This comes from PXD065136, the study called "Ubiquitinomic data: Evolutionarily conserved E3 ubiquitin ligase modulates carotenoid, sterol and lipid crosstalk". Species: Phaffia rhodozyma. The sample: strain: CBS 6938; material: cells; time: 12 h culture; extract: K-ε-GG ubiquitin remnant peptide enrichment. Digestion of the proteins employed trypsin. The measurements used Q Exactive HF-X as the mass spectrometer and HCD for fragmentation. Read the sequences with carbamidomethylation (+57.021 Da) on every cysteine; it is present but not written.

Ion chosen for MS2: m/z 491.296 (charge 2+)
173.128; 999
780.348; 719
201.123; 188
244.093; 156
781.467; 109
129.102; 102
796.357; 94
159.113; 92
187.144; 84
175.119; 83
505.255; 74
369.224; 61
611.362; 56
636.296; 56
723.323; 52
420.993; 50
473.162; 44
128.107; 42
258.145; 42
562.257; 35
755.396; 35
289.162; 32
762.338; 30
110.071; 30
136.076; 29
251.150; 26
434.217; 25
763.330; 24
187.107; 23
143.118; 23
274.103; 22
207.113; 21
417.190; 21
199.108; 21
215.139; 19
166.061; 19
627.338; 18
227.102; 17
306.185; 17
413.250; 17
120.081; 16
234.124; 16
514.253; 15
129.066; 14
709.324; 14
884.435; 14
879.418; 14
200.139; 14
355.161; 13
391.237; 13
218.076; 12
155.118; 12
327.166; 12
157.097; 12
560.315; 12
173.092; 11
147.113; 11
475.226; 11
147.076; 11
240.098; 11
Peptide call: SIGIK(+114.04)PPR 95%
Modifications: a diglycine remnant of ubiquitin on K5
Elemental formula: C43H76N14O12
Cleavages seen: 5 of 7
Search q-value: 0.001
Source protein: Aaa atpase (A0A0F7SSW6)
Residues: 233-240
Stretches of unproven order: S1-I2
Annotation:
173.128  a2
201.123  b2
781.467  y6
175.119  y1
369.224  y3
611.362  y4
258.145  b3
306.185  y4(2+)
413.250  int. GIK(+114.04)
391.237  y6(2+)